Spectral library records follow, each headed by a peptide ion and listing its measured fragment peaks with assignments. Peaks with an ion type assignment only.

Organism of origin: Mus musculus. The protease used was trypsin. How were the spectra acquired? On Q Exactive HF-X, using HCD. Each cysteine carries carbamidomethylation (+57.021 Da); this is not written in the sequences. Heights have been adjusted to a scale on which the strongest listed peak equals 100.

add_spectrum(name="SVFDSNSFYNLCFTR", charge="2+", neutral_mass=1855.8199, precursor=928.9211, msms={120.081: (95, "Imm-F"), 136.076: (28, "Imm-Y"), 159.113: (75, "a2"), 175.119: (36, "y1"), 187.108: (65, "b2"), 202.082: (13, "internal SN"), 263.102: (21, "internal FD"), 276.167: (21, "y2"), 350.135: (15, "internal FDS"), 423.235: (30, "y3"), 583.266: (71, "y4"), 696.354: (33, "y5"), 810.392: (62, "y6"), 973.457: (100, "y7"), 1120.523: (65, "y8"), 1207.566: (58, "y9"), 1321.591: (37, "y10"), 1408.642: (27, "y11"), 1523.656: (24, "y12")})
Chance of being right: 0.99